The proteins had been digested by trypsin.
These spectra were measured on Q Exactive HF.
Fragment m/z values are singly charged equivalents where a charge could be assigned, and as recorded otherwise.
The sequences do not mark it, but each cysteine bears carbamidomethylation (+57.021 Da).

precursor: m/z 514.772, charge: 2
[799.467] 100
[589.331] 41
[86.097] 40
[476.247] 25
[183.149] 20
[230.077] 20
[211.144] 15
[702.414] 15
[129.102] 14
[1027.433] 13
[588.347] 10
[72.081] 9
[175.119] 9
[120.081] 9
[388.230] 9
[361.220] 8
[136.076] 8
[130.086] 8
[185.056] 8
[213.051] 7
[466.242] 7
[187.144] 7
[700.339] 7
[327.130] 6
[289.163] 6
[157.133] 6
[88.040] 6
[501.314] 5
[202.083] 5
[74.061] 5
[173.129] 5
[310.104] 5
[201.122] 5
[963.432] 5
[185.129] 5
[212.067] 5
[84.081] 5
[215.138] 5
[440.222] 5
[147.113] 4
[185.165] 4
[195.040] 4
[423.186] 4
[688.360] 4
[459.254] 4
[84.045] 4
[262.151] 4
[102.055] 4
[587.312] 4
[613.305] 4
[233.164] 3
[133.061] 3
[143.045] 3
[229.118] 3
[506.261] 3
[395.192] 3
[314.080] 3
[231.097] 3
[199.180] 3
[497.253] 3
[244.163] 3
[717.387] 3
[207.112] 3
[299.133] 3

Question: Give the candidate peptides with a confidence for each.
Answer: DNPLIDVSR (0.99)

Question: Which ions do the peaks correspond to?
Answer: 72.081 is imm V; 86.097 is imm L/I; 88.040 is a1; 175.119 is y1; 183.149 is int(PL-28); 201.122 is int(ID-28); 202.083 is a2; 211.144 is int(PL); 212.067 is b2-18; 213.051 is b2-17; 229.118 is int(ID); 230.077 is b2; 262.151 is y2; 299.133 is a3; 310.104 is b3-17; 327.130 is b3; 361.220 is y3; 423.186 is b4-17; 476.247 is y4; 506.261 is precursor-17^2; 589.331 is y5; 702.414 is y6; 799.467 is y7